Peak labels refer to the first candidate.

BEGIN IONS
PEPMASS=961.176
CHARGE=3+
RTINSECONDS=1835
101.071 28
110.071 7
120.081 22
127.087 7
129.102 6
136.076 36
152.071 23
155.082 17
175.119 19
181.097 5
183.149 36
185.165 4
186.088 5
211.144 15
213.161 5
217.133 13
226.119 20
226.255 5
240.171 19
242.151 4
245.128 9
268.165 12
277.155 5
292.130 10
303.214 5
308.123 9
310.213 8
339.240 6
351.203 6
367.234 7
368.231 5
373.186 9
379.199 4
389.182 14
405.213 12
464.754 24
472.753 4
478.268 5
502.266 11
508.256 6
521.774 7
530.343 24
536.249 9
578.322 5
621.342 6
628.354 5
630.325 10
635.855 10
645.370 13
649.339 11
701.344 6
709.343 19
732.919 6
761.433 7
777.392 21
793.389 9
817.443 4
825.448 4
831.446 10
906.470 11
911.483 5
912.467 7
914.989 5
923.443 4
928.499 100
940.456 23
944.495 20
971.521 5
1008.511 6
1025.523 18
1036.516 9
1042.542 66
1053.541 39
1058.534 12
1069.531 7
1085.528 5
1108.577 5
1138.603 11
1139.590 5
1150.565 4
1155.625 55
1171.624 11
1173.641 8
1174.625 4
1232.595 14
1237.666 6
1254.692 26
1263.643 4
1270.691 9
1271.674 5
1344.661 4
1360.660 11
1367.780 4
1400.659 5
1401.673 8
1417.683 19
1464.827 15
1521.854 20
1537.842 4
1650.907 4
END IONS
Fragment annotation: none made
Shortlist: unknown

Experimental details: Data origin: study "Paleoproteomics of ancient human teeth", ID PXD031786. The sample was sourced from Homo sapiens. Proteins were digested with trypsin. The peptides were measured on Orbitrap Exploris 480.